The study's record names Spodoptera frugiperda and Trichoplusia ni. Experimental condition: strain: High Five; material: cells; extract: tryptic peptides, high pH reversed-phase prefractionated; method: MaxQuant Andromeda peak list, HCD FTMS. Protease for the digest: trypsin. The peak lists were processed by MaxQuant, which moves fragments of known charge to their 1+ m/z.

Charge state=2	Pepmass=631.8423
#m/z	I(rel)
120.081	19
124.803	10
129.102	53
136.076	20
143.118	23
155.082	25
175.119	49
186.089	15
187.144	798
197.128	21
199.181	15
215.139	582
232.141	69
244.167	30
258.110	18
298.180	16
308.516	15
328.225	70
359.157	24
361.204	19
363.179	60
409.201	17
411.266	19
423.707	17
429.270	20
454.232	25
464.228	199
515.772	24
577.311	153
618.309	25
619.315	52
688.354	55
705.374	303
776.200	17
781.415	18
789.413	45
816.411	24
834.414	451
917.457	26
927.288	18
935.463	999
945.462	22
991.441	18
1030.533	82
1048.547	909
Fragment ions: 175.119 -> y1; 232.141 -> y2; 363.179 -> y3; 464.228 -> y4; 577.311 -> y5; 705.374 -> y6; 834.414 -> y7; 935.463 -> y8; 1048.547 -> y9; 215.139 -> b2; 328.225 -> b3; 429.270 -> b4; 688.354 -> y6-NH3; 816.411 -> y7-H2O; 409.201 -> y7-NH3++; 917.457 -> y8-H2O; 1030.533 -> y9-H2O; 515.772 -> y9-H2O++; 197.128 -> b2-H2O; 411.266 -> b4-H2O; 187.144 -> a2; 258.110 -> EQ internal; 359.157 -> TEQ internal
Suggested sequence: TLLTEQITMGR, probability 0.99
PTMs: none
Chemical formula: C53H95N15O18S
Calculated monoisotopic mass: 1261.6700 Da
Precursor mass error: +0.0 ppm
Organism: Trichoplusia ni
Residues the ladder does not order: T1-L2